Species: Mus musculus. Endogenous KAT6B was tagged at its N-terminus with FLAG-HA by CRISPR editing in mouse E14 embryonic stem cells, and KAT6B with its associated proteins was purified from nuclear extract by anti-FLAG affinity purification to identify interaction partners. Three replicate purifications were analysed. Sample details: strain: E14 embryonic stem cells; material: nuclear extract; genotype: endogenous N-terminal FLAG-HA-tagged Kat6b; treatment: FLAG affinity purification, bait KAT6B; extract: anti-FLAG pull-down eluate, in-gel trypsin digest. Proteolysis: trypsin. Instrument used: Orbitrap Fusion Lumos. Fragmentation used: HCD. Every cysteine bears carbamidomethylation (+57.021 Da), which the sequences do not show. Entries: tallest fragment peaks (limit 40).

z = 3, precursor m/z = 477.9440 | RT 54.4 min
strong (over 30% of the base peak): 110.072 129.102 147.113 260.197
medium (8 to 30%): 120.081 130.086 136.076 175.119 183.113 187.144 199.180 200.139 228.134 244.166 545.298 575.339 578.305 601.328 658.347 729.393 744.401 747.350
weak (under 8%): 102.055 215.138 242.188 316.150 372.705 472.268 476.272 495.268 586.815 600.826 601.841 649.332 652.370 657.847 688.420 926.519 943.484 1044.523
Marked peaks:
mz,ion
110.072,imm H
129.102,y1-H2O
130.086,y1-NH3
136.076,imm Y
147.113,y1
187.144,internal-TL-CO
215.138,internal-TL
242.188,y2-H2O
260.197,y2
316.150,internal-VTD
372.705,b6++
472.268,precursor-NH3+++
476.272,y4
545.298,y9++
575.339,y5
578.305,b10-NH3++
586.815,b10++
601.841,y10++
652.370,y11++
688.420,y6
744.401,b6
926.519,y8
Candidates, best first:
1) KTLYTHIVTDIK (prob. 99%)
Modifications: none; Precursor mass error: -2.2 ppm; Explained intensity: 70%; Backbone bonds with an ion: 9 of 11; From protein: Protein SDA1 homolog (Sdad1, Q80UZ2); Location: 135-146; Taxon: Mus musculus; Precursor neutral mass: 1430.810 Da; Residues whose order the peaks leave open: T5-H6, T9-D10